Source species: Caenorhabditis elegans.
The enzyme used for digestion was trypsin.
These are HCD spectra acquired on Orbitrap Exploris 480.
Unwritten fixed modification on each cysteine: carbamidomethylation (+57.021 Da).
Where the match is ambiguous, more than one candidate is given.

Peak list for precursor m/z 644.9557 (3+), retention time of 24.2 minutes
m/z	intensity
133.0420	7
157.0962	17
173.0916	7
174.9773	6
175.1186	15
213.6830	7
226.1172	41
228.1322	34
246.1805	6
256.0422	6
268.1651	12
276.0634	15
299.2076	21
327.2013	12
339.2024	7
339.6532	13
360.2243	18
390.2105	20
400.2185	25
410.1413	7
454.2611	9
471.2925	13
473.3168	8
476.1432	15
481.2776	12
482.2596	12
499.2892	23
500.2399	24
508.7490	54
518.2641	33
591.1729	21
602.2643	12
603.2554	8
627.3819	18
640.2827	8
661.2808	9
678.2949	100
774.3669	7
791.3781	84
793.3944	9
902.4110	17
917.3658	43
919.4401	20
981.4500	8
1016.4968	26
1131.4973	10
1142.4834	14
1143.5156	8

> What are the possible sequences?
VGAVN[Deamidated]CAEDPQLCQSQR
Confidence: high

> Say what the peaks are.
133.0420,C(cam) immonium
157.0962,b2
175.1186,y1
226.1172,int(PQ)
228.1322,b3
276.0634,int(N[Deamidated]C)
299.2076,a4
327.2013,b4
339.2024,int(PQL)
339.6532,y5^2+
390.2105,y3
476.1432,int(N[Deamidated]CAE)
500.2399,y8-NH3^2+
508.7490,y8^2+
518.2641,y4
602.2643,b6
661.2808,y5-NH3
678.2949,y5
774.3669,y6-NH3
791.3781,y6
902.4110,y7-NH3
917.3658,b9
919.4401,y7
1016.4968,y8
1142.4834,b11

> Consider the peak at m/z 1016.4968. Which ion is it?
The peak at m/z 1016.4968 comes from y8, that is, the last 8 residues (PQLCQSQR), charge 1+.

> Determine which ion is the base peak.
The ion at m/z 678.2949 is y5, corresponding to the last 5 residues (CQSQR), charge 1+.